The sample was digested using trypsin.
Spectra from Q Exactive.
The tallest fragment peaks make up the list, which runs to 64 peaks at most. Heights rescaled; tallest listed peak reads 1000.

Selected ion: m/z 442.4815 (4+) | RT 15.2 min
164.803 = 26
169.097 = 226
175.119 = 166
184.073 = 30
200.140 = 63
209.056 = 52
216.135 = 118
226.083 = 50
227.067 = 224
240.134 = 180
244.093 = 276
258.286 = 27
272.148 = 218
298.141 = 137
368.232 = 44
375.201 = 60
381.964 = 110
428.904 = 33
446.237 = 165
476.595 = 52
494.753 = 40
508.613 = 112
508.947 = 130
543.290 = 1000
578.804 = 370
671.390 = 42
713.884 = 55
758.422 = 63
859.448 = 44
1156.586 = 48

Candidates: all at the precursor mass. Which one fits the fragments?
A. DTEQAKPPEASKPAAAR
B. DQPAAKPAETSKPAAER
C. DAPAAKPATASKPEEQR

Select B (DQPAAKPAETSKPAAER). Count the b and y ions that match: 1 for A, 14 for B and 1 for C.

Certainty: confident
Identified fragments:
| m/z | ion |
|---|---|
| 543.290 | y5 |
| 578.804 | y11^2+ |
| 244.093 | b2 |
| 169.097 | int PA |
| 227.067 | b2-NH3 |
| 272.148 | y5^2+ |
| 240.134 | int PAA |
| 175.119 | y1 |
| 446.237 | y4 |
| 298.141 | int PAE |
| 508.947 | y15^3+ iso1 |
| 216.135 | int SK |
| 508.613 | y15^3+ |
| 200.140 | int AK |
| 758.422 | y7 |
| 375.201 | y3 |
| 713.884 | y14^2+ |
| 226.083 | b2-H2O |
| 1156.586 | y11 |
| 368.232 | int PAAK |
| 671.390 | y6 |
| 494.753 | y9^2+ |
| 428.904 | y12^3+ |